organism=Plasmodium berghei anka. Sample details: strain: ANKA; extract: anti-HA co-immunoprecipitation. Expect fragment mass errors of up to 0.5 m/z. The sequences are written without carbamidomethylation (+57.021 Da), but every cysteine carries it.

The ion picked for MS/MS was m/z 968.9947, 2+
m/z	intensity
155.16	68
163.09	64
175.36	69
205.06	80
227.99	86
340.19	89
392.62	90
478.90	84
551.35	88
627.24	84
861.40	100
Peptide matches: unassigned
Observed mass: 1935.975 Da